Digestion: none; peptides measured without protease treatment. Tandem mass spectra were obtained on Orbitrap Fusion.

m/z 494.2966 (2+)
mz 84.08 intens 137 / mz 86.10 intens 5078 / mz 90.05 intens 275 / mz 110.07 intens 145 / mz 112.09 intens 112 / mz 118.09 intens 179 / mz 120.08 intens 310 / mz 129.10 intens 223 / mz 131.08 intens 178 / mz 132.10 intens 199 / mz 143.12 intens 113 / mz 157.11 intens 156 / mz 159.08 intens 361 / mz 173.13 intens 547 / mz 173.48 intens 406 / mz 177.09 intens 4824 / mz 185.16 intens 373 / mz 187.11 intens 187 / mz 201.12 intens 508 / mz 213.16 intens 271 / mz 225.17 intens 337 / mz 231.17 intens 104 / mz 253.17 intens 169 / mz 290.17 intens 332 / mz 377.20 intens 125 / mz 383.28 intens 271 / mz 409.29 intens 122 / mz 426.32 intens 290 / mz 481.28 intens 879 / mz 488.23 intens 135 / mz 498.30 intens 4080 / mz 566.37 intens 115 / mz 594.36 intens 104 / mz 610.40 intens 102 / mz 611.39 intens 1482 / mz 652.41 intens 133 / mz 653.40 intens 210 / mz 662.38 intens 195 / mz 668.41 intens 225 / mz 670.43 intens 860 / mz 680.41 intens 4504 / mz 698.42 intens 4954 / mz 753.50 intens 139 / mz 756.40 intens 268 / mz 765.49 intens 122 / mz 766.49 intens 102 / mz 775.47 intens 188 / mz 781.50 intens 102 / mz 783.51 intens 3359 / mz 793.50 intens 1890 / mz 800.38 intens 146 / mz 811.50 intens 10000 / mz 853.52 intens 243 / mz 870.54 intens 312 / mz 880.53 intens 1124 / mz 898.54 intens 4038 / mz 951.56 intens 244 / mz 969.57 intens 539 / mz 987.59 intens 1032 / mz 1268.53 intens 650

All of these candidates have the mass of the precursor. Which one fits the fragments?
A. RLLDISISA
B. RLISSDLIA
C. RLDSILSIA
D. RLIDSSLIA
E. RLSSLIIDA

A (RLLDISISA).

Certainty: very high, 99%
Annotated peaks: 811.50 b7; 86.10 Imm-L/I; 698.42 b6; 177.09 y2; 680.41 b6-H2O; 498.30 b4; 898.54 b8; 783.51 a7; 793.50 b7-H2O; 611.39 b5; 880.53 b8-H2O; 987.59 precursor; 481.28 b4-NH3; 670.43 a6; 173.13 internal IS-CO; 201.12 internal IS; 159.08 y2-H2O; 290.17 y3; 870.54 a8; 90.05 y1; 383.28 b3; 253.17 b2-NH3; 377.20 y4; 112.09 Imm-R-NH3; 594.36 b5-NH3